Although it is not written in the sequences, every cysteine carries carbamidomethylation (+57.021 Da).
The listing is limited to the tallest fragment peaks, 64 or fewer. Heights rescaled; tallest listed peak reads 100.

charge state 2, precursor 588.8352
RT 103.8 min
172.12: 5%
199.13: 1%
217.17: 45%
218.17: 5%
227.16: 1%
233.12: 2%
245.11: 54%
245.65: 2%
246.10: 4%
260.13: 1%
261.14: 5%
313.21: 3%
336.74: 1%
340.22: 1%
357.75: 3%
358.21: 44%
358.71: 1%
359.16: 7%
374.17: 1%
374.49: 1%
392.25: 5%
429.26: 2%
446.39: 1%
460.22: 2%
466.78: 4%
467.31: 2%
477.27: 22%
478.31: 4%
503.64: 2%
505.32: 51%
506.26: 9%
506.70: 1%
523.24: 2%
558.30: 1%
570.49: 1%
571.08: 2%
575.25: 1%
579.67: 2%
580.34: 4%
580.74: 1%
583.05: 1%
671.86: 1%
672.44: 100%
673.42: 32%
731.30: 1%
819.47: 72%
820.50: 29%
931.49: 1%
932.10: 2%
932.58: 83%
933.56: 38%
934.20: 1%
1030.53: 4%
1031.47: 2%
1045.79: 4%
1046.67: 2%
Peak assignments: {"a2": 217.17, "b2": 245.11, "b3": 358.21, "y8 2+": 466.78, "a4": 477.27, "b4": 505.32, "b4 iso1": 506.26, "y9 2+": 523.24, "y6": 672.44, "y6 iso1": 673.42, "y7": 819.47, "y7 iso1": 820.50, "y8": 932.58, "y8 iso1": 933.56, "b9": 1030.53, "b9 iso1": 1031.47}
Putative peptide: MLLFPESVIK
Estimated confidence: 0.99
Modified residues: none | Molecular formula: C56H93N11O14S | Monoisotopic mass: 1175.6624 Da | Mass error: -5.6 ppm | Explained intensity: 87% | Bond coverage: 5 of 9 | Source protein: Uncharacterized protein (AB1Y20_005325, A0AB34J5M3) | Position in protein: 413-422 | Observed mass: 1175.656 Da | Order not fixed by the main ion series: P5-I9

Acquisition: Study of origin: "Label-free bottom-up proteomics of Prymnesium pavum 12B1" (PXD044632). Biological source: Prymnesium parvum. Sample conditions: strain: 12B1; material: lyophilized cell pellet; extract: tryptic peptides (urea/SDS lysate). Peptides were generated by digestion with trypsin. Instrument used: Orbitrap Fusion. Fragmentation used: CID. Fragments were measured at unit resolution, so match them within 0.5 m/z.